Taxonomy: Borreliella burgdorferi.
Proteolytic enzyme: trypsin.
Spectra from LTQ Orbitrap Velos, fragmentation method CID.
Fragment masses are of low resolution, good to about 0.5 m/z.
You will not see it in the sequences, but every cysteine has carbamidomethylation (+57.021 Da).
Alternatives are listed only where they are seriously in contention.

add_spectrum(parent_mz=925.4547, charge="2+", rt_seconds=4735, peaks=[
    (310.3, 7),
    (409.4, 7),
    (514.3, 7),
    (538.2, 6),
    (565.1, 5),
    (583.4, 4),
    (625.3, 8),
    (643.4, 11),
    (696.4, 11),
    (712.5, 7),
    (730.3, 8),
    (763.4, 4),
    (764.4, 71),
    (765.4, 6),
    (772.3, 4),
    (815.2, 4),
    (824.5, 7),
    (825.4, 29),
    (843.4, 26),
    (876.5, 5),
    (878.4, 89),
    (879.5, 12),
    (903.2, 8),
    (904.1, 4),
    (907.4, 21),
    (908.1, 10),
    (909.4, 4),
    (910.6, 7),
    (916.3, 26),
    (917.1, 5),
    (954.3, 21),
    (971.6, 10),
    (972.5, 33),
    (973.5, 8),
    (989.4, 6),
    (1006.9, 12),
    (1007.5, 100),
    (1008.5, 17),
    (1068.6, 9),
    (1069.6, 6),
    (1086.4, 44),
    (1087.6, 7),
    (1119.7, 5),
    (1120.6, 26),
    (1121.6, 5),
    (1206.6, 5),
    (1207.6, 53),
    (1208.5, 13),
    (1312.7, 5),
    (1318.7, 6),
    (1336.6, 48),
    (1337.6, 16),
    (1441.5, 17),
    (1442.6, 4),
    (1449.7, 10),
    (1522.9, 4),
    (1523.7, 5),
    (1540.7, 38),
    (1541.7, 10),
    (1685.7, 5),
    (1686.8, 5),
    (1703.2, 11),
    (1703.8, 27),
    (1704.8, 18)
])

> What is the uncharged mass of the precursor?
That works out to 1848.895 Da: (m/z − 1.00728) × 2.

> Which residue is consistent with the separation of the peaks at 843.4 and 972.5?
The gap equals 129.1 and corresponds to glutamate (E), which has a residue mass of 129.0.

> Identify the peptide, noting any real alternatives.
AESLIESLENPEEVYK (near certain, 99%)

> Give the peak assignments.
310.3 y_2; 409.4 y_3; 514.3 b_5; 538.2 y_4; 625.3 b_6-H2O; 643.4 b_6; 730.3 b_7; 764.4 y_6; 765.4 y_6 iso1; 825.4 b_8-H2O or y_14^2; 843.4 b_8; 878.4 y_7; 879.5 y_7 iso1; 916.3 prec-H2O^2; 954.3 b_9-H2O; 972.5 b_9; 973.5 b_9 iso1; 989.4 y_8-H2O; 1007.5 y_8; 1008.5 y_8 iso1; 1068.6 b_10-H2O; 1086.4 b_10; 1087.6 b_10 iso1; 1120.6 y_9; 1121.6 y_9 iso1; 1207.6 y_10; 1208.5 y_10 iso1; 1312.7 b_12; 1318.7 y_11-H2O; 1336.6 y_11; 1337.6 y_11 iso1; 1441.5 b_13; 1442.6 b_13 iso1; 1449.7 y_12; 1523.7 b_14-NH3; 1540.7 b_14; 1541.7 b_14 iso1; 1685.7 b_15-H2O; 1703.8 b_15; 1704.8 b_15 iso1

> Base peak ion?
The peak at m/z 1007.5 comes from y_8, that is, the last 8 residues (ENPEEVYK), charge 1+.

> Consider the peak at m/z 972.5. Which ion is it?
For m/z 972.5, the assignment is b_9: the first 9 residues (AESLIESLE), charge 1+.

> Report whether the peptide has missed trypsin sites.
No site was missed.

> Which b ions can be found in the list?
b5, b6, b7, b8, b9, b10, b12, b13, b14 and b15.